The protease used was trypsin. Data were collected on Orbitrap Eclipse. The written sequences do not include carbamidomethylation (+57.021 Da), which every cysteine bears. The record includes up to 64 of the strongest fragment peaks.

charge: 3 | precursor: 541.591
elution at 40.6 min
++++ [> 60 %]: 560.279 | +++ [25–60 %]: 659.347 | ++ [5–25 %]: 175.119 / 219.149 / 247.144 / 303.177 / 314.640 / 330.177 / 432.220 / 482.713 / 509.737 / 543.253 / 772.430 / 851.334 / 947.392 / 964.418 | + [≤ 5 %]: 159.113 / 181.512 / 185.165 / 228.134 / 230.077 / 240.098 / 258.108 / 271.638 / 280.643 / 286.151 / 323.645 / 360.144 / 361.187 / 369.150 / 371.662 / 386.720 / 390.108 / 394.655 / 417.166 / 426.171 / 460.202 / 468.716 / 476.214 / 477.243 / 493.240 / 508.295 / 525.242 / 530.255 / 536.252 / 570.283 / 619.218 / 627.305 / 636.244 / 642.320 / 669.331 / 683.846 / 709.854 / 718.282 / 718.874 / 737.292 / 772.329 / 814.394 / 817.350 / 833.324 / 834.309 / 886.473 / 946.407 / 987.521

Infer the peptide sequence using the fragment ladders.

The precursor has m/z 541.591 and charge 3+, which gives a neutral mass of 1621.751 Da.

y ions: C-terminus first, starting mass water plus a proton (19.018):
y1 175.119: +156.101 = R
y2 303.177: +128.058 = Q
y3 432.220: +129.043 = E
y4 560.279: +128.059 = Q
y5 659.347: +99.068 = V
y6 772.430: +113.083 = L/I
y7 886.473: +114.043 = N
y8 987.521: +101.048 = T
How far from the last y ion to MH+? 635.24 = a gap that this step does not resolve

b-ion series, N-terminus onward, starting at 1.007 (a proton):
b2 247.144: +246.137 = a mass that would fit F + V
b3 361.187: +114.043 = N
b4 476.214: +115.027 = D
b5 636.244: +160.030 = C(+57.02)
b6 737.292: +101.048 = T
b7 851.334: +114.042 = N
b8 964.418: +113.084 = L/I

From these steps alone: {246.137}NDCTNLVQEQR. L = Leu or Ile.

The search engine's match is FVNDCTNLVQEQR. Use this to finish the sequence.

FV weighs 246.137, for the gap of 246.137.
The whole peptide comes to 1621.752 Da, against 1621.751 measured.

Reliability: 99%
Fragment assignments: {"560.279": "y4", "659.347": "y5", "964.418": "b8", "851.334": "b7", "219.149": "a2", "432.220": "y3", "303.177": "y2", "772.430": "y6", "543.253": "y4-NH3", "247.144": "b2", "947.392": "b8-NH3", "330.177": "y5++", "175.119": "y1", "280.643": "y4++", "271.638": "y4-H2O++", "834.309": "b7-NH3", "476.214": "b4", "886.473": "y7", "636.244": "b5", "833.324": "b7-H2O", "228.134": "internal NL", "361.187": "b3", "737.292": "b6", "642.320": "y5-NH3", "286.151": "y2-NH3", "386.720": "y6++", "390.108": "internal NDC", "230.077": "internal ND", "240.098": "internal QE-H2O", "987.521": "y8", "946.407": "b8-H2O", "258.108": "internal QE", "619.218": "b5-NH3"}